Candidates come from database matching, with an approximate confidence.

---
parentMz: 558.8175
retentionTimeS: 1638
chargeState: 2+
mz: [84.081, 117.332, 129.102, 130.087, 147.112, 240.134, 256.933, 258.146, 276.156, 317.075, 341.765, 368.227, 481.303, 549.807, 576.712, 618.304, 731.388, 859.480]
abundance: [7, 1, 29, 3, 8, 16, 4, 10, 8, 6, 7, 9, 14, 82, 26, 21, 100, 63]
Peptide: EKKLDQVEK [0.99]
Modifications: none
Error: +1.6 ppm
Matched intensity: 89%
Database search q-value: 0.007
Precursor neutral mass: 1115.620 Da
Order not fixed by the main ion series: E1-K2, D5-V7
Peak annotations:
84.081 → immonium K-17
129.102 → y1-18
130.087 → y1-17
147.112 → y1
240.134 → b2-18
258.146 → b2
276.156 → y2
368.227 → b3-18
481.303 → b4-18
549.807 → precursor-18^2
618.304 → y5
731.388 → y6
859.480 → y7

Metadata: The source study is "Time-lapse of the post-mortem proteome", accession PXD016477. Sample organism: Mus musculus. Digestion protease: trypsin. Spectra were acquired on Q Exactive.